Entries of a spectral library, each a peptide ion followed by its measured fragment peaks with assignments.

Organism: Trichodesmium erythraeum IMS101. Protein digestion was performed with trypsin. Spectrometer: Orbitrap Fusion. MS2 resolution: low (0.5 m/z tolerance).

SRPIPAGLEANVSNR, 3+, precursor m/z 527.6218
136.0,"135";
143.1,"111";
175.1,"285" [y1];
199.2,"496";
200.2,"116";
227.1,"156" [b2-NH3];
243.0,"106";
276.2,"161" [b5(2+)];
340.2,"127" [b7(2+)];
376.2,"438" [y3];
377.2,"148" [y3 isotope];
406.1,"179";
426.3,"137" [a4];
427.2,"125";
436.2,"394";
437.2,"150";
444.2,"108";
454.2,"383" [b4];
461.2,"107" [b9(2+)];
462.2,"120";
475.3,"203" [y4];
476.2,"141";
477.7,"179";
509.2,"111";
514.2,"306";
535.3,"168";
559.2,"138";
583.3,"147";
589.3,"654" [y5];
590.3,"193" [y5 isotope];
594.3,"104" [b12-H2O(2+) or a6];
613.3,"148";
622.3,"185" [b6];
623.4,"119";
639.3,"132";
651.4,"209";
652.4,"113";
660.4,"641" [y6];
661.4,"210" [y6 isotope];
662.4,"147";
672.3,"110";
679.4,"1000" [b7];
679.9,"122";
680.4,"442";
681.3,"128";
684.4,"104";
698.3,"174";
699.3,"117";
759.3,"411";
760.5,"159";
764.5,"377";
765.4,"157";
772.4,"182" [y7-NH3];
781.4,"163";
789.3,"578" [y7];
790.3,"239" [y7 isotope];
792.5,"341" [b8];
793.5,"200" [b8 isotope];
809.4,"162";
827.3,"440";
828.4,"389";
921.5,"289" [b9];
941.5,"140" [y9-H2O];
1106.6,"160" [b11]
Probability: 99%

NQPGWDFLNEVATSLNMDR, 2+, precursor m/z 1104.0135
175.1,"357" [y1];
226.1,"270" [b2-NH3];
243.1,"271" [b2];
267.2,"182";
307.3,"153";
313.1,"223";
340.2,"158" [b3];
341.1,"286";
355.2,"156";
358.1,"201";
359.1,"160";
376.2,"247";
384.1,"179";
387.1,"156";
394.2,"213";
396.1,"184";
397.2,"152" [b4];
411.1,"191";
415.2,"362";
456.2,"1000";
457.2,"292";
458.2,"235";
558.3,"211";
564.3,"206";
604.2,"300";
648.2,"196" [y5];
651.1,"228";
688.2,"203";
698.4,"156" [b6];
712.4,"173";
716.3,"322";
735.2,"378" [y6];
736.3,"214" [y6 isotope];
749.3,"158";
785.4,"173";
790.8,"158";
798.8,"224";
814.5,"155";
820.3,"160";
828.3,"150" [b7-NH3];
836.3,"361" [y7];
853.9,"213";
890.5,"187";
907.4,"551" [y8];
908.4,"343" [y8 isotope];
909.4,"151";
922.8,"162";
987.5,"148";
1006.4,"713" [y9];
1007.5,"190" [y9 isotope];
1008.4,"215";
1136.5,"184";
1137.5,"189";
1232.5,"216" [y11-NH3];
1249.4,"456" [y11];
1250.3,"343" [y11 isotope];
1250.7,"397";
1251.6,"216";
1362.6,"258" [y12];
1363.6,"500";
1364.7,"170";
1511.7,"152";
1624.7,"185" [y14];
1625.6,"322"
Probability: 99%

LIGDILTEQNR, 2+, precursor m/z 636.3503
143.5,"287";
150.4,"61";
151.4,"58";
157.4,"57";
171.4,"136";
175.4,"120" [y1];
185.4,"80";
199.4,"509" [a2];
200.5,"49";
205.4,"59";
214.3,"163";
227.4,"174" [b2];
231.3,"57";
249.3,"91";
254.4,"131";
272.4,"122" [y2-NH3];
286.4,"135";
306.4,"72";
352.3,"59";
371.4,"219" [a4];
372.4,"51";
399.4,"139" [b4];
400.4,"49";
417.4,"91" [y3];
425.3,"55";
435.4,"187";
486.4,"165";
487.4,"65";
546.4,"98" [y4];
550.4,"267";
551.4,"73";
585.4,"329";
586.4,"95";
647.4,"294" [y5];
648.4,"74" [y5 isotope];
649.4,"273";
650.4,"79";
732.5,"190";
733.5,"77";
760.5,"484" [y6];
761.4,"145" [y6 isotope];
789.5,"1000";
790.5,"422";
791.5,"62";
796.4,"134";
797.4,"58";
853.4,"549";
854.4,"249";
855.5,"67";
872.5,"173";
873.5,"359" [y7];
874.5,"117" [y7 isotope];
936.5,"150";
937.5,"75";
973.5,"129";
974.5,"62";
988.5,"84" [y8];
1000.5,"53";
1037.5,"115";
1038.5,"62";
1045.6,"952" [y9];
1046.5,"409" [y9 isotope];
1047.5,"61";
1158.6,"51" [y10]
Probability: 99%